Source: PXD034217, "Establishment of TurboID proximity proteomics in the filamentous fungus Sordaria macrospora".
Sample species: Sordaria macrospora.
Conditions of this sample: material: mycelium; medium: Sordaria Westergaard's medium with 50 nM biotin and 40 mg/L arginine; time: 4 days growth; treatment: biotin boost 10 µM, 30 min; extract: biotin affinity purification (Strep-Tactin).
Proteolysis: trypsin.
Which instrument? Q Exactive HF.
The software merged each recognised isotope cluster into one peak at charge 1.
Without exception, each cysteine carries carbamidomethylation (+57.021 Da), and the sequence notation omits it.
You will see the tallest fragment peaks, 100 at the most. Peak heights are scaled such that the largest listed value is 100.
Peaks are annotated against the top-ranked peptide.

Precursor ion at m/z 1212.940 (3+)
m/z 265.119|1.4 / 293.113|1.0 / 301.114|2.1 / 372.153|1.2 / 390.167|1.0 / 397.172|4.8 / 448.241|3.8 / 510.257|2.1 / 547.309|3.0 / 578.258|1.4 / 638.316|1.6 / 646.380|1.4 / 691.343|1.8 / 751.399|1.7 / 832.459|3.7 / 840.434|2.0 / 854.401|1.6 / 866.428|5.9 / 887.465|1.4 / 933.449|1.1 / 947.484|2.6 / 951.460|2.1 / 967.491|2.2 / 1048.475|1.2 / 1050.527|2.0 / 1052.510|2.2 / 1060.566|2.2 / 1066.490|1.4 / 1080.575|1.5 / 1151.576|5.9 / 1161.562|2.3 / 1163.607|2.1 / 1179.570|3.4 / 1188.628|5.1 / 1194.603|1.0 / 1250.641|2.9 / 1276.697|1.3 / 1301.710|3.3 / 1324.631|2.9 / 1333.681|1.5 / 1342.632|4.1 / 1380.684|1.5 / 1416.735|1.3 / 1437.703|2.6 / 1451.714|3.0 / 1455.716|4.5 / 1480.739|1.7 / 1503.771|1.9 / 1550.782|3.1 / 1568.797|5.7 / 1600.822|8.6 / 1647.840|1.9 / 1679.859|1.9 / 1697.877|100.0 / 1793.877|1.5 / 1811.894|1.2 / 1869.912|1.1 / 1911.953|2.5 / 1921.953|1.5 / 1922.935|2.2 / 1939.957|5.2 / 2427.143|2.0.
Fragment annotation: 1697.877 y16 | 1600.822 y15 | 1151.576 a10 | 1568.797 b13 | 1939.957 b17 | 1188.628 y11 | 397.172 PPSD internal | 1455.716 b12 | 1342.632 b11 | 448.241 y4 | 832.459 y7 | 1179.570 b10 | 1301.710 y12 | 1550.782 b13-18 | 547.309 y5 | 1324.631 b11-18 | 947.484 y8 | 1437.703 b12-18 | 1911.953 a17 | 1161.562 b10-18 | 1060.566 y9 | 1922.935 b17-17 | 510.257 PPSDL internal | 951.460 b8 | 301.114 NEG internal | 840.434 y16-18^2 | 1503.771 y14 | 1679.859 y16-18 | 691.343 PEHVDI internal | 1793.877 b15-18 | 578.258 PEHVD internal | 1066.490 b9 | 265.119 a2 | 646.380 y6 | 1416.735 y13 | 372.153 b3-18 | 1811.894 b15 | 1048.475 b9-18 | 933.449 b8-18 | 293.113 b2 | 390.167 b3
Putative peptide: EYPVPEHVDIYLLNEGAPPSDLGALDWVVTEAK (prob. 99%)
Molecular formula: C167H250N38O53
Organism: Sordaria macrospora
Stretches of unproven order: E1-Y2, V4-V8, N14-E15, G16-A17, G23-A24, T30-K33